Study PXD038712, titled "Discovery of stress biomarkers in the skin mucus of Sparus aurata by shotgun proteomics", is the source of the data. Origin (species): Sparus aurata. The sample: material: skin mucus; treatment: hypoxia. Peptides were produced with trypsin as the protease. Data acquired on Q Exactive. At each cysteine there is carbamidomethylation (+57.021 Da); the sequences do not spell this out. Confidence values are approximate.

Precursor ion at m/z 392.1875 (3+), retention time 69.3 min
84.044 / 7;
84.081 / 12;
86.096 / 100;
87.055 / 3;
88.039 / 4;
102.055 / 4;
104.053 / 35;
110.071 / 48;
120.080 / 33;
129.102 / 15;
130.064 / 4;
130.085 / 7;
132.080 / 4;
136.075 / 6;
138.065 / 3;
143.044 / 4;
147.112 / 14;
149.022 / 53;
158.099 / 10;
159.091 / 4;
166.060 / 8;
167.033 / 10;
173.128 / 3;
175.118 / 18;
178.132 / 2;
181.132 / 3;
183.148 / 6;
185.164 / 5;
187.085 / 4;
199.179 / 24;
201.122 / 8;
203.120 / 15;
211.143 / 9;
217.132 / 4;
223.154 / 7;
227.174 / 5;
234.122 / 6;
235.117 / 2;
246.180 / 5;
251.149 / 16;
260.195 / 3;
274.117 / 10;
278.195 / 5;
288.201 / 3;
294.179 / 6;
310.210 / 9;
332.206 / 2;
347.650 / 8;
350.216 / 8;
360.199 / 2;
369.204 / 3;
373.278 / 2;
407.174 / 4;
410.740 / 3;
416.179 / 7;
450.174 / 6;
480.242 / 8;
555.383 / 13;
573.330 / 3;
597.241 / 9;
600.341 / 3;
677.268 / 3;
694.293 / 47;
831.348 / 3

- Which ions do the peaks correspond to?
  y1 +R: 175.12
y3 +CD: 450.17
y4 +F: 597.24
y5 +P: 694.29
y5^2+: 347.65
y6 +H: 831.35
y6^2+: 416.18
y5-NH3: 677.27
y6-H2O^2+: 407.17
a2: 203.12
int. LH-CO: 223.15
int. HP: 235.12
int. LH: 251.15
int. VLH: 350.22
Imm-L/I: 86.10
Imm-D: 88.04
Imm-M: 104.05
Imm-H: 110.07
Imm-F: 120.08

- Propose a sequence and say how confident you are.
  MVLHPFCDR
Match probability: 0.99

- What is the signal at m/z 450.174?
  mz=450.174; ion=y3; description=the last 3 residues (CDR), charge 1+

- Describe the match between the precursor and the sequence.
  The calculated m/z comes out at 392.1880, for an error of -1.4 ppm.